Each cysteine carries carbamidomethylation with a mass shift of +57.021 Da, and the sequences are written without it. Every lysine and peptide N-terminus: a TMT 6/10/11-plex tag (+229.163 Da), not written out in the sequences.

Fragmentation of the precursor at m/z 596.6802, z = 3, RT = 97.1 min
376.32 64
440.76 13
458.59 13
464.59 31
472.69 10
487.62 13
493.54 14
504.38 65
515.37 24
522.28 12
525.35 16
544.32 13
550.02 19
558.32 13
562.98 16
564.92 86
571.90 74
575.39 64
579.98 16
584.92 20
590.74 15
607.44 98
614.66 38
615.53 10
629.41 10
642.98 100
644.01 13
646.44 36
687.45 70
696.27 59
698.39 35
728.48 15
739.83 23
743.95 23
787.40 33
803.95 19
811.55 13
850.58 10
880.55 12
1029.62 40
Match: NTVALDADIAAQK - 0.99
Modified residues: only the fixed ones
Bond coverage: 7 of 12
Source protein: Very low-density lipoprotein receptor (VLDLR, P98155)
Location: 470-482
Species: Homo sapiens
Neutral mass: 1787.019 Da
Labelled peaks: y1 at 376.32, y2 at 504.38, b8^2 at 515.37, b3 at 544.32, b9-H2O^2 at 562.98, b9^2 at 571.90, y3 at 575.39, p-H2O^3 at 590.74, b10^2 at 607.44, y4-NH3 at 629.41, b11^2 at 642.98, y4 at 646.44, b5 at 728.48, b8 at 1029.62

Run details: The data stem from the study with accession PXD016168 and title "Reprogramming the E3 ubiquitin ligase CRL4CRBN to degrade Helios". Source organism: Homo sapiens. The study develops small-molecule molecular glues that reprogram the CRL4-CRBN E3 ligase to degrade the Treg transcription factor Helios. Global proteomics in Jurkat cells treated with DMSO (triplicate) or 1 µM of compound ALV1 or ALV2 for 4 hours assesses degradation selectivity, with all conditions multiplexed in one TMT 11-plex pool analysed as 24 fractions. Experimental condition: run type: fraction series; strain: Jurkat; material: cells; health: T-cell acute lymphoblastic leukemia cell line; time: 4 hours; tmt channels: vehicle (DMSO) x3, ALV1 1 µM, ALV2 1 µM; fraction: 14. Cleaved with trypsin. Recorded with CID fragmentation (instrument: Orbitrap Fusion Lumos). Fragment m/z values are accurate only to about 0.5.